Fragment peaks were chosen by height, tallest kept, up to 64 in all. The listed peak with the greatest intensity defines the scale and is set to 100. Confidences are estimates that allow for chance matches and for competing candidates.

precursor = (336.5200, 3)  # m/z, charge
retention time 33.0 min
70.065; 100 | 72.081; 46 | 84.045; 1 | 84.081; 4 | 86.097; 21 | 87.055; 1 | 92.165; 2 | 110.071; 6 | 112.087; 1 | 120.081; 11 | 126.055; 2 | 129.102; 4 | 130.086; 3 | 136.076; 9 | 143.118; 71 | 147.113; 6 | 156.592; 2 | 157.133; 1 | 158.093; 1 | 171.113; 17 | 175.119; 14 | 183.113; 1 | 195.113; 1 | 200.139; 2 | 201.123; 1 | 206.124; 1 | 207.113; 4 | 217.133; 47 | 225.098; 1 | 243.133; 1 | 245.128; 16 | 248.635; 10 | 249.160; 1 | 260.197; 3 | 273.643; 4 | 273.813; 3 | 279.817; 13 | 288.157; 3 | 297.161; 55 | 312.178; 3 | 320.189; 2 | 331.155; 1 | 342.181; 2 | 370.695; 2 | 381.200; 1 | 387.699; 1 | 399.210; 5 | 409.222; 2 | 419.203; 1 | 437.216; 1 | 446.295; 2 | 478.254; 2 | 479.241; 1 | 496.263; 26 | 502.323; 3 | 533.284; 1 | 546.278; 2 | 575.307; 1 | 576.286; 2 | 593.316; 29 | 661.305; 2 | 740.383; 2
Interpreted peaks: 175.119 (y1+ +R) | 312.178 (y2+ +H) | 156.592 (y2++) | 399.210 (y3+ +S) | 496.263 (y4+ +P) | 248.635 (y4++) | 593.316 (y5+ +P) | 297.161 (y5++) | 740.383 (y6+ +F) | 370.695 (y6++) | 279.817 (y7+++ +P) | 171.113 (b2+ +AV) | 158.093 (y1-NH3+) | 381.200 (y3-H2O+) | 478.254 (y4-H2O+) | 479.241 (y4-NH3+) | 575.307 (y5-H2O+) | 576.286 (y5-NH3+) | 288.157 (y5-H2O++) | 143.118 (a2+) | 195.113 (int(PP)) | 217.133 (int(PF-CO)) | 225.098 (int(SH)) | 245.128 (int(PF)) | 342.181 (int(PFP)) | 419.203 (int(PPSH)) | 70.065 (immonium P) | 72.081 (immonium V) | 110.071 (immonium H) | 112.087 (immonium R-NH3) | 120.081 (immonium F)
Best candidate: AVPFPPSHR
How sure: 0.99
Explained intensity: 84%
Bond coverage: 7 of 8
Taxon: Mus musculus
Residues the ladder does not order: A1-V2

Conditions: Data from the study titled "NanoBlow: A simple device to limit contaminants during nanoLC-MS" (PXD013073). The material is from Mus musculus. Experimental condition: material: brain tryptic digest; dose: 100 ng peptide injected. Proteolysis: trypsin. The instrument was Q Exactive, and the fragmentation method was HCD.